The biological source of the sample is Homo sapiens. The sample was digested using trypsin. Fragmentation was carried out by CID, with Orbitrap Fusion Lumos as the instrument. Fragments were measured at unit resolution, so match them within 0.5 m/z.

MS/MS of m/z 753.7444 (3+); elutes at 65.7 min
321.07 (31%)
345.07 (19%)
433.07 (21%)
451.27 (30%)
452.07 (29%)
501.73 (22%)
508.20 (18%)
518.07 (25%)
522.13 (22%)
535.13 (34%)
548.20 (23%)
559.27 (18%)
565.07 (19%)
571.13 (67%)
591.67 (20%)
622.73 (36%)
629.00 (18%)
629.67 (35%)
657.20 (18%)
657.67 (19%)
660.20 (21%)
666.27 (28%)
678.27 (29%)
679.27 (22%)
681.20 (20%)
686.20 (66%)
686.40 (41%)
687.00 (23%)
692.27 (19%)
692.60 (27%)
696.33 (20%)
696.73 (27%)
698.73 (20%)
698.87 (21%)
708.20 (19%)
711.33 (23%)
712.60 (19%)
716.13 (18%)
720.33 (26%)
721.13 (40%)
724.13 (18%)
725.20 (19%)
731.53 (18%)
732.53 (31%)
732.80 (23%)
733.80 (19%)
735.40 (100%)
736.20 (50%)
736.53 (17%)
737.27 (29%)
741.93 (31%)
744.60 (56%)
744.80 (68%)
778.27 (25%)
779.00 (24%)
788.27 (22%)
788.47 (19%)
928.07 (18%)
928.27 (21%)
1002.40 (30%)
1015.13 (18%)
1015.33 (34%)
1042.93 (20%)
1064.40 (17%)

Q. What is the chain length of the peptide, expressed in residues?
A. Length: 17 residues.

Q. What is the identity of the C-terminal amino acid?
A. R, that is, arginine.

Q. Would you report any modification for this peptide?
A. Yes, as follows: a TMTpro tag on the N-terminus and glutarylation on K11.

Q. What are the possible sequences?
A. (+304.21)-IGSLIDVNQSK(+114.03)DPEGLR
Confidence: fairly high, 90%

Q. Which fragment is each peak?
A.
345.07  y3
508.20  y8^2+
571.13  y5
622.73  b9^2+
629.67  y10^2+
657.20  b10-H2O^2+ or b4-H2O
666.27  b10^2+
686.20  y6
788.47  b5
928.27  y7
1002.40  b7
1015.33  y8
1042.93  b16^2+

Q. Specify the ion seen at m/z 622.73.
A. At m/z 622.73: b9^2+, corresponding to the first 9 residues (IGSLIDVNQ), charge 2+.

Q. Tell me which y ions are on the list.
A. y3, y5, y6, y7, y8 and y10.